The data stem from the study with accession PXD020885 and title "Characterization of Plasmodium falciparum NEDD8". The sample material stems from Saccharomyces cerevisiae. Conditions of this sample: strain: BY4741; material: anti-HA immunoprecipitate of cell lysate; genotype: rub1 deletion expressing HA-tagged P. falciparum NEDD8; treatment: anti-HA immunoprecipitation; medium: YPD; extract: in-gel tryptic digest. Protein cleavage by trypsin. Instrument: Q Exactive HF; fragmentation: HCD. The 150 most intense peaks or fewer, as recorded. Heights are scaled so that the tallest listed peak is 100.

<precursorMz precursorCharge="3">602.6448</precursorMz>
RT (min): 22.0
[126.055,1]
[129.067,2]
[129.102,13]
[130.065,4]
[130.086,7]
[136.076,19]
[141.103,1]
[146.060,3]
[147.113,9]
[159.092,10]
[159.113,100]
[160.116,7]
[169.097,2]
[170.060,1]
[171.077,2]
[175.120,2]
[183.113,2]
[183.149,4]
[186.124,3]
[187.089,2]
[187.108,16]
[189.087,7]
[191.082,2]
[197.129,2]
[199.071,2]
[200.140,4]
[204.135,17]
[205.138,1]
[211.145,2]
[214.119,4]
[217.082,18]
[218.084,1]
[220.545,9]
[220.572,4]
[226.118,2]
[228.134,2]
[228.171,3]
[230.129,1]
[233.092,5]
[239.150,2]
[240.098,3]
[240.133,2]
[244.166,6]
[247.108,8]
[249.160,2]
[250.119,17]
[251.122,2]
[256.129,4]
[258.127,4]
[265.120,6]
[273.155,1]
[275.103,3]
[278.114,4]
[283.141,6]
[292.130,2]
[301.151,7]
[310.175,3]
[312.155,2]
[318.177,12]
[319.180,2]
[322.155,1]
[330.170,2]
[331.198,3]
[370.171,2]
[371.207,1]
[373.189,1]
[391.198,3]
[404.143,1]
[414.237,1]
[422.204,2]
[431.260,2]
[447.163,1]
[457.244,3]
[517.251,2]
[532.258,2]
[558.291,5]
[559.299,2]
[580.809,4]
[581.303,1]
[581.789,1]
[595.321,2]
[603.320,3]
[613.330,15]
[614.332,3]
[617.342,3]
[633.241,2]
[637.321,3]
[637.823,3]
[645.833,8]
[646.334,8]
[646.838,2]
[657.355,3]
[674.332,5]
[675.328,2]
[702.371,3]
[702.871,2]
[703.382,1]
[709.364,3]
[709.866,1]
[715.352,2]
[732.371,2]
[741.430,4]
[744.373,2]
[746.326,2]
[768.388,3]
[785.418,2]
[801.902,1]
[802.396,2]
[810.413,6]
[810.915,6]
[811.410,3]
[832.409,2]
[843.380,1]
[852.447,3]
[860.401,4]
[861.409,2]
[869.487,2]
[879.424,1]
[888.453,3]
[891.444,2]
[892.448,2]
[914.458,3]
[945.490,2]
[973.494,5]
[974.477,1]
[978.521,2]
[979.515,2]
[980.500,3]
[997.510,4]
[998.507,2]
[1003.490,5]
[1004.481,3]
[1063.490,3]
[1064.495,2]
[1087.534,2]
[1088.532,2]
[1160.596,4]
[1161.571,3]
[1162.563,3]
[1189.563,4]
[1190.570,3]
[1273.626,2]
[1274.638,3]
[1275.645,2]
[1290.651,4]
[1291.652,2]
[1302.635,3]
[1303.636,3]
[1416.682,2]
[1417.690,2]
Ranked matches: {"STTVAWYQQKPGQSPK": "99%"}
Intensity explained: 25%
Bonds covered: 11 of 15
Specificity: one end was not made by the enzyme
Order taken from the database: S1-T2, T3-V4, A5-W6, Y7-Q8
Ions assigned:
mz,ion
129.102,y(1)-H2O
130.086,y(1)-NH3
136.076,Imm-Y
147.113,y(1)
159.092,Imm-W
171.077,b(2)-H2O
189.087,b(2)
230.129,y(4)++
244.166,y(2)
283.141,PGQ internal
331.198,y(3)
370.171,PGQS internal
580.809,y(10)++
595.321,y(6)-H2O
613.330,y(6)
614.332,y(6) isotope
637.321,b(11)-NH3++
637.823,b(11)-NH3++ isotope
645.833,b(11)++
646.334,b(11)++ isotope
646.838,b(11)++ 2nd isotope
674.332,b(12)++
709.364,y(12)++
709.866,y(12)++ isotope
741.430,y(7)
869.487,y(8)
1160.596,y(10)
1273.626,b(11)-NH3
1290.651,b(11)
1291.652,b(11) isotope